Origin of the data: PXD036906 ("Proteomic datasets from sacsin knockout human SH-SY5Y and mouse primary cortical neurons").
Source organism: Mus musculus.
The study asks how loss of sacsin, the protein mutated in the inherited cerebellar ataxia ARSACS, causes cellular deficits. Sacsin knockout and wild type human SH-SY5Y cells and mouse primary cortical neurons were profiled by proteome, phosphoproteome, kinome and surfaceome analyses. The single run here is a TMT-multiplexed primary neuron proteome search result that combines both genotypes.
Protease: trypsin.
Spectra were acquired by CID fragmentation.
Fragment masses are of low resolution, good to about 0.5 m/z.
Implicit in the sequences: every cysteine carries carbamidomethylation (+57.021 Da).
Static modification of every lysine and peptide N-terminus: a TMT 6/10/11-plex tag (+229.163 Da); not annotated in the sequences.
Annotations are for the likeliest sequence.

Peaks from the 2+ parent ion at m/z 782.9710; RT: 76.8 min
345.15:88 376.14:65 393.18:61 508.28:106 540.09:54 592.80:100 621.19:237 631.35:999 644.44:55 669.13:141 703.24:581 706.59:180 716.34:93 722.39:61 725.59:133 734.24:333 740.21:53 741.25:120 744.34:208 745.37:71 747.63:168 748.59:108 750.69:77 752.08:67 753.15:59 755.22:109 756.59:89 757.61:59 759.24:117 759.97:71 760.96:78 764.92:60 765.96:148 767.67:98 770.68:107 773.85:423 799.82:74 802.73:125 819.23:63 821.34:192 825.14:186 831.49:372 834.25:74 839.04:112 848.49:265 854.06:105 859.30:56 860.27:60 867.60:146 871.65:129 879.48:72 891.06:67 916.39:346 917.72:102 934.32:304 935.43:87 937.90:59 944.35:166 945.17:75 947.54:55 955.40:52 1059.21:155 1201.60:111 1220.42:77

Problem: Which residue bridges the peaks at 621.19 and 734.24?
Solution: Delta = 113.05; match: leucine or isoleucine (L/I) (residue mass 113.08).

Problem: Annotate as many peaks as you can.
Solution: 345.15 = b1, 376.14 = y1, 508.28 = b2, 621.19 = b3, 631.35 = y4, 716.34 = b4-H2O, 734.24 = b4, 744.34 = y5, 745.37 = y5 iso1, 773.85 = p-H2O 2+, 821.34 = b5, 831.49 = y6, 916.39 = b6-H2O, 934.32 = b6, 935.43 = b6 iso1, 944.35 = y7, 945.17 = y7 iso1, 1220.42 = y9

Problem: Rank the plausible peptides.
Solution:
1. DYLLSLPTGK (0.99)

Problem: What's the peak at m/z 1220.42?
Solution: m/z 1220.42 is due to y9, that is, the last 9 residues (YLLSLPTGK), charge 1+.

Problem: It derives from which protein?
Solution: Vam6/Vps39-like protein (Vps39, Q8R5L3), residues 636 to 645; it is shared, with other genes numbering 1.